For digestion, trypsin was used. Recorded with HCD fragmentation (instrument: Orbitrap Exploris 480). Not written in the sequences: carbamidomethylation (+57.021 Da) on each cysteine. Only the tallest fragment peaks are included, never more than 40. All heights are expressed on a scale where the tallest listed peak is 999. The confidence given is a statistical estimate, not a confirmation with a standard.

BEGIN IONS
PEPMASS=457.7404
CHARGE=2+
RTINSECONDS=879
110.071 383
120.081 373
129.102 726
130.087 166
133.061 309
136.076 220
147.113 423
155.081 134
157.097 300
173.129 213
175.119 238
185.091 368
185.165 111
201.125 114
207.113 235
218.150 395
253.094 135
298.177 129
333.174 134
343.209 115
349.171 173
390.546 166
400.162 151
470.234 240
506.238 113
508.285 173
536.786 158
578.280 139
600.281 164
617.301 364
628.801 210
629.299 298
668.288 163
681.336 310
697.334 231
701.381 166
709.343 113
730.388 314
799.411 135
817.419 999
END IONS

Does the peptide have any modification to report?
Nope.

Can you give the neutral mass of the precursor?
The expression (m/z − 1.00728) × 2 evaluates to 913.466 Da.

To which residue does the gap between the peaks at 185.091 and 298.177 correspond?
Between the peaks lies a gap of 113.086, matching leucine or isoleucine (L/I), for which the residue mass is 113.084.

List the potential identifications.
* PSIFHDAK, confident, 99%

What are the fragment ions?
mz,ion
817.419,y7
129.102,y1-H2O
147.113,y1
218.150,y2
110.071,imm H
120.081,imm F
185.091,b2
617.301,y5
730.388,y6
157.097,a2
470.234,y4
697.334,b6
349.171,b6^2
130.087,y1-NH3
600.281,y5-NH3
400.162,int FHD
799.411,y7-H2O
253.094,int HD
333.174,y3
298.177,b3
201.125,y2-NH3

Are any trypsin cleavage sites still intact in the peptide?
There are none.

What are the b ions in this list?
b2, b3 and b6.